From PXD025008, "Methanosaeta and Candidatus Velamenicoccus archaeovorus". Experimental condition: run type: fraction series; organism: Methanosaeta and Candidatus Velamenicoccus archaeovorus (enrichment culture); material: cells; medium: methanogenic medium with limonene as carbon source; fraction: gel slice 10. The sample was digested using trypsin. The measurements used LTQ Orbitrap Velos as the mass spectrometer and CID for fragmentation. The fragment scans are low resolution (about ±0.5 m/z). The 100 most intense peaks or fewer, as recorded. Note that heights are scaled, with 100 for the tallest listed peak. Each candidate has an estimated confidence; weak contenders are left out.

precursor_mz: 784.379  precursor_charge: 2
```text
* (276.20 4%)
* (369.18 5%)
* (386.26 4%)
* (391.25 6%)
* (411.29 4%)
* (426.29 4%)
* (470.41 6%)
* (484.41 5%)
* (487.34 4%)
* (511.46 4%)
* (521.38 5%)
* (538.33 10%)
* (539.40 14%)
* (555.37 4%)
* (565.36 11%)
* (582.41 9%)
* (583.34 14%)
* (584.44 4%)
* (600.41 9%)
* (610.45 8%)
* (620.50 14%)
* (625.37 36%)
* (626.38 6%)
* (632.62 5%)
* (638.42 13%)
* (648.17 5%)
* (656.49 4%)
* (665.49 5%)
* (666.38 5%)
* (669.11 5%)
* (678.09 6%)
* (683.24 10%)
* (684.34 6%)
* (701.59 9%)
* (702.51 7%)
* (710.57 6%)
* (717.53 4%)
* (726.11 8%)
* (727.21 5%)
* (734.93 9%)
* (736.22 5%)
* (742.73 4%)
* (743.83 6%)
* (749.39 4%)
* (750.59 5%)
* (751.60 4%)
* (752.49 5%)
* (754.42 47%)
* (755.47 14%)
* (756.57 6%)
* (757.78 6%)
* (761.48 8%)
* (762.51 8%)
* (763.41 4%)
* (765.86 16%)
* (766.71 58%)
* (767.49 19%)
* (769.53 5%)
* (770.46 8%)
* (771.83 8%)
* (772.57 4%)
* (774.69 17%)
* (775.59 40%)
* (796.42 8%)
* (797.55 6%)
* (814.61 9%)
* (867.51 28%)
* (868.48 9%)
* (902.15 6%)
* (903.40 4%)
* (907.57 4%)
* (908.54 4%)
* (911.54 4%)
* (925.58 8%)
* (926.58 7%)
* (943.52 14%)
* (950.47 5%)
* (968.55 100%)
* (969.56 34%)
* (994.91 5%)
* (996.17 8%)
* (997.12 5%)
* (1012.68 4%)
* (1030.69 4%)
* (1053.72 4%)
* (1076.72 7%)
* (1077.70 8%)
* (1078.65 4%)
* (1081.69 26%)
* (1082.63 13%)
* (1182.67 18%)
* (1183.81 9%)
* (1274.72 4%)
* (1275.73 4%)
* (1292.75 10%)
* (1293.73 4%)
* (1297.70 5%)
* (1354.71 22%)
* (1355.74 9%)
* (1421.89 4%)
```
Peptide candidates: {"VNGDTITLESFDEK": "99%"}
Modified residues: none
Formula: C67H106N16O27
Calculated monoisotopic mass: 1566.7413 Da
Intensity explained: 57%
Precursor neutral mass: 1566.743 Da
Order not shown by the fragments: E13-K14
Matched peaks: 276.20 = y2, 369.18 = b4-17, 386.26 = b4, 391.25 = y3, 470.41 = b5-17, 487.34 = b5, 521.38 = y4-17, 538.33 = y4, 582.41 = b6-18, 583.34 = b6-17, 584.44 = b6-17 isotope, 600.41 = b6, 625.37 = y5, 626.38 = y5 isotope, 726.11 = y13-18^2+, 734.93 = y13^2+, 754.42 = y6, 755.47 = y6 isotope, 775.59 = p-18^2+, 796.42 = b8-18, 814.61 = b8, 867.51 = y7, 868.48 = y7 isotope, 925.58 = b9-18, 943.52 = b9, 950.47 = y8-18, 968.55 = y8, 969.56 = y8 isotope, 1030.69 = b10, 1081.69 = y9, 1082.63 = y9 isotope, 1182.67 = y10, 1183.81 = y10 isotope, 1274.72 = b12-18, 1292.75 = b12, 1293.73 = b12 isotope, 1297.70 = y11, 1354.71 = y12, 1355.74 = y12 isotope